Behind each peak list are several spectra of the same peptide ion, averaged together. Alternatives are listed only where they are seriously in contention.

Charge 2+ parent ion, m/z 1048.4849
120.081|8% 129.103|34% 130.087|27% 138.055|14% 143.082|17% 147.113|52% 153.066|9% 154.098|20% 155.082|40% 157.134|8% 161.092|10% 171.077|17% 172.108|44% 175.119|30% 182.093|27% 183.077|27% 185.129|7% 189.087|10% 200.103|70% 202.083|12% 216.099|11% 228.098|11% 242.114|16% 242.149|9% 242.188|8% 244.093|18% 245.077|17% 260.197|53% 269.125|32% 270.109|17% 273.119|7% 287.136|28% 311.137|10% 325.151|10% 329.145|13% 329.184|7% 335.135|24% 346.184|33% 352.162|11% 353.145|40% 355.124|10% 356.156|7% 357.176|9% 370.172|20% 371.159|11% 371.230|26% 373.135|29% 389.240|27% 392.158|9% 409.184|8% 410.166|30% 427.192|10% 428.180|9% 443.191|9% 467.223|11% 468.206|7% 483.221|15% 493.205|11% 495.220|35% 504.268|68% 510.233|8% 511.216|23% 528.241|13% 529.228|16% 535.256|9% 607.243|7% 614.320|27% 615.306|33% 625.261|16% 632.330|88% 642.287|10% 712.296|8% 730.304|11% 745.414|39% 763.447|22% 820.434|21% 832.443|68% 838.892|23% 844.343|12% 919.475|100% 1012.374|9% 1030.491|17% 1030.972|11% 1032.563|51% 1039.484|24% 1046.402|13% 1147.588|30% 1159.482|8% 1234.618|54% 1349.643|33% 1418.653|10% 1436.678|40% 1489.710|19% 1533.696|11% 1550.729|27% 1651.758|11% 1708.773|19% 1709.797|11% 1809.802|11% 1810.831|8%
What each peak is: 129.103 = y1-H2O; 130.087 = y1-NH3; 147.113 = y1; 161.092 = internal-ST-CO; 171.077 = internal-ST-H2O; 172.108 = a2; 182.093 = b2-H2O; 183.077 = b2-NH3; 189.087 = internal-ST; 200.103 = b2; 202.083 = internal-NS; 216.099 = internal-TN; 242.149 = internal-IQ; 242.188 = y2-H2O; 244.093 = internal-QD; 245.077 = internal-DE; 260.197 = y2; 269.125 = b3-H2O; 270.109 = b3-NH3; 273.119 = internal-GTN; 287.136 = b3; 329.184 = internal-SIQ; 355.124 = internal-QDE-H2O; 357.176 = internal-IQD; 370.172 = b4-H2O; 371.159 = b4-NH3; 371.230 = y3-H2O; 373.135 = internal-QDE; 389.240 = y3; 427.192 = b5-H2O; 428.180 = b5-NH3; 504.268 = y4; 528.241 = b6-H2O; 529.228 = b6-NH3; 614.320 = y5-H2O; 615.306 = y5-NH3; 632.330 = y5; 642.287 = b7-H2O; 730.304 = b8-NH3; 745.414 = y6; 832.443 = y7; 844.343 = b9-H2O; 919.475 = y8; 1032.563 = y9; 1039.484 = p-H2O++; 1046.402 = b11-H2O; 1147.588 = y10; 1159.482 = b12-H2O; 1234.618 = y11; 1349.643 = y12; 1436.678 = y13; 1533.696 = y14-NH3; 1550.729 = y14; 1651.758 = y15
Likeliest peptide: QASTGTNSDSDLSSIQDEIK
Conf.: confident, 99%
Modified residues: none
Matched intensity: 67%
Residues the ladder does not order: Q1-A2, T4-G5

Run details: The sample was sourced from Escherichia coli. Peptides were fragmented with HCD.